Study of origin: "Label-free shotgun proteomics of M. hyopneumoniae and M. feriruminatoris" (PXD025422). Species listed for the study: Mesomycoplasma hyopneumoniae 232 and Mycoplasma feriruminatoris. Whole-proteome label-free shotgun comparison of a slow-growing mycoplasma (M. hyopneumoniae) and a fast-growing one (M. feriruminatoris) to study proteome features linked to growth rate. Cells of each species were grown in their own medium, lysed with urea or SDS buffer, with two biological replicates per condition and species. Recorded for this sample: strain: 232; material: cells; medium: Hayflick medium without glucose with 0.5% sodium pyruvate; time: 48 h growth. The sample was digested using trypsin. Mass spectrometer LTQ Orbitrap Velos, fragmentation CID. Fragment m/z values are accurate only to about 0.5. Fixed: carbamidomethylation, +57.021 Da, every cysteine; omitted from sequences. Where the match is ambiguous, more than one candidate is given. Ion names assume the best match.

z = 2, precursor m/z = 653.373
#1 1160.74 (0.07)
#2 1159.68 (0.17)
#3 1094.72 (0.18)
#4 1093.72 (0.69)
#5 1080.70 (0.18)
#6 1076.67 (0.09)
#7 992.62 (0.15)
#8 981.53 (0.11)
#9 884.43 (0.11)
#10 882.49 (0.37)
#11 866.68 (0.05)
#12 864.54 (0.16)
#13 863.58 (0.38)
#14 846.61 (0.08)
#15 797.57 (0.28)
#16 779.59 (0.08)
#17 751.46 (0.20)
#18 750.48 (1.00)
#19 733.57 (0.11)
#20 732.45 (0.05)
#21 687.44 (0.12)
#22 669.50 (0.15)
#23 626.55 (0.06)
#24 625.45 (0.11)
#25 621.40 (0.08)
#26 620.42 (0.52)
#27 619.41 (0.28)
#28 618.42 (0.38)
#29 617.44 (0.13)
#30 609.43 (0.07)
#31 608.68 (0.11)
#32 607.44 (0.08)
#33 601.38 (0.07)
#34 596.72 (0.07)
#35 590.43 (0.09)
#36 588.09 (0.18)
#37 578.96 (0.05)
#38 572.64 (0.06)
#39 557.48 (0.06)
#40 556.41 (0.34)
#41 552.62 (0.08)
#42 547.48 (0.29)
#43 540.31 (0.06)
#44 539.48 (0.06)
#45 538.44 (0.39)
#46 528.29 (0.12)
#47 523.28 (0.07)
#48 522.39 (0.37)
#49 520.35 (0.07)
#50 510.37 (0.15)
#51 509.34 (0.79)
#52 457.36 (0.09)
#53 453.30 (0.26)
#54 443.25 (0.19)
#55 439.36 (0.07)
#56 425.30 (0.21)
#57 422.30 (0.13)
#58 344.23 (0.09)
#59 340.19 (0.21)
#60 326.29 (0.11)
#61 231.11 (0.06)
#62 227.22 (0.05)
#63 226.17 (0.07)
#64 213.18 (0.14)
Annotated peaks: 213.18 = b2, 422.30 = y3, 425.30 = b4-H2O, 443.25 = b4, 509.34 = y4, 510.37 = y4 13C, 538.44 = b5-H2O or y9-H2O^2+, 547.48 = y9^2+, 556.41 = b5, 557.48 = b5 13C, 588.09 = y10-H2O^2+, 620.42 = y5-NH3, 621.40 = y5-NH3 13C, 669.50 = b6, 732.45 = y6-H2O, 750.48 = y6, 751.46 = y6 13C, 779.59 = b7-H2O, 797.57 = b7, 846.61 = y7-NH3, 863.58 = y7, 864.54 = y7 13C, 866.68 = b8-H2O, 884.43 = b8, 992.62 = y8, 1076.67 = y9-NH3, 1093.72 = y9, 1094.72 = y9 13C, 1159.68 = b10, 1160.74 = b10 13C
Peptide matches:
#1 IVTEILQSFQK, 0.99
Modifications: none | Explained intensity: 63% | Backbone bonds with an ion: 8 of 10 | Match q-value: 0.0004 | From protein: Cytidylate kinase (cmk, Q601X7) | Position in protein: 109-119 | Order not fixed by the main ion series: I1-V2, F9-Q10